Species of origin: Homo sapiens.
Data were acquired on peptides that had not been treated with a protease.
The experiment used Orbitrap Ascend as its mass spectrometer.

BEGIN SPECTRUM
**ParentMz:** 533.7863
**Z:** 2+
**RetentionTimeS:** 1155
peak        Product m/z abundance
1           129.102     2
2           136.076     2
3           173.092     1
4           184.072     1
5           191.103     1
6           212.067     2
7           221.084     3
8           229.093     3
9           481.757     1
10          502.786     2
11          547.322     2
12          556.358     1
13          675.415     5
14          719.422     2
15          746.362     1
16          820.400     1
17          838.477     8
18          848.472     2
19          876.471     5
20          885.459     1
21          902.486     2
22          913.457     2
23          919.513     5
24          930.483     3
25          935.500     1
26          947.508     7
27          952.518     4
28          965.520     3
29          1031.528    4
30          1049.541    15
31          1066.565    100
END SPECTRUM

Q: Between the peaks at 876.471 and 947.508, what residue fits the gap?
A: The interval measures 71.037 and matches alanine (A), residue mass 71.037.

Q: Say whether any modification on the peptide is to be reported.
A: Negative.

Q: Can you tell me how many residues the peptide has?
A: Residue count: 9.

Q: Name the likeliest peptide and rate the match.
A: NNYKRSLAT
Reliability: 99%

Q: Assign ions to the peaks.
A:
136.076  imm(Y)
173.092  y2-H2O+
191.103  y2+
212.067  b2-NH3+
229.093  b2+
547.322  y5+
675.415  y6+
746.362  b6-NH3+
838.477  y7+
848.472  a7+
876.471  b7+
919.513  a8+
930.483  b8-NH3+
935.500  y8-NH3+
947.508  b8+
952.518  y8+
1066.565  precursor+